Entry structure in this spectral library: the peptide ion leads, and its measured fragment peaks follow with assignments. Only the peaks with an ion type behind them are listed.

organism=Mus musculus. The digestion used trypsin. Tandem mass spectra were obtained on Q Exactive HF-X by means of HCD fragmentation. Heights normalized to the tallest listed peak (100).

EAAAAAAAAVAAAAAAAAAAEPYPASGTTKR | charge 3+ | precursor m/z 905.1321
201.087;28 = b2,
214.118;25 = AAA internal,
272.124;41 = b3,
285.157;36 = AAAA internal,
325.151;28 = b4-H2O,
343.161;28 = b4,
396.187;26 = b5-H2O,
414.197;24 = b5,
485.232;26 = b6,
556.270;23 = b7,
627.312;21 = b8,
817.451;24 = y8,
1077.568;100 = y10,
1150.606;21 = y26^2,
1206.614;38 = y11,
1277.645;43 = y12,
1348.689;40 = y13,
1419.723;37 = y14,
1490.760;30 = y15,
1561.797;29 = y16,
1632.850;20 = y17
Probability: 0.99